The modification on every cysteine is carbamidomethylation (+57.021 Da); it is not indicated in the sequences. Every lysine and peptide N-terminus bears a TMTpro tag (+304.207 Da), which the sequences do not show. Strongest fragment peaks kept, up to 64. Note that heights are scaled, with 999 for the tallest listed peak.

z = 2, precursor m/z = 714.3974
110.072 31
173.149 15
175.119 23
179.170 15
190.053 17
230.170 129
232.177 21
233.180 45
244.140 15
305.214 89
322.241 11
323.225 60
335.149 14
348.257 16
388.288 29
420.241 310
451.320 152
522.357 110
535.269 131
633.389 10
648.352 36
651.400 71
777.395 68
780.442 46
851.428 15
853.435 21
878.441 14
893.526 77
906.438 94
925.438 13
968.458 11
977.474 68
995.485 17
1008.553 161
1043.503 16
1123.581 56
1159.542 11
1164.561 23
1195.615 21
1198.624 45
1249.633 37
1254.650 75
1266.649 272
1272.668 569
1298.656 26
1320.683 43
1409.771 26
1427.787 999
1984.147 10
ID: N(deam)DIEEAK, 99%
Modified residues: deamidation on N1
Molecular formula: C49[13C]14H104N10[15N]4O22
Mass error: +0.1 ppm
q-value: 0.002
Source protein: Carnitine O-acetyltransferase (CRAT, A0A9F2RDZ1)
Observed mass: 1426.780 Da
Stretches of unproven order: none
Peak annotations: 451.320 (y1), 522.357 (y2), 651.400 (y3), 780.442 (y4), 893.526 (y5), 1008.553 (y6), 420.241 (b1), 535.269 (b2), 648.352 (b3), 777.395 (b4), 906.438 (b5), 977.474 (b6), 633.389 (y3-H2O), 878.441 (a5), 1427.787 (parent), 305.214 (tag ion)

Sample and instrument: Organism(s): Python bivittatus. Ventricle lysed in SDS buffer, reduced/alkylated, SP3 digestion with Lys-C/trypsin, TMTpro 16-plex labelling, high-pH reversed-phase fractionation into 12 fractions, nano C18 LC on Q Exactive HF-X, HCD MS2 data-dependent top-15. The sample: material: heart ventricle tissue; mixed: pooled feeding timepoints (TMT multiplex). Protein cleavage by trypsin. Data were collected on Q Exactive HF-X. Note that fragments of known charge are reported as if singly charged.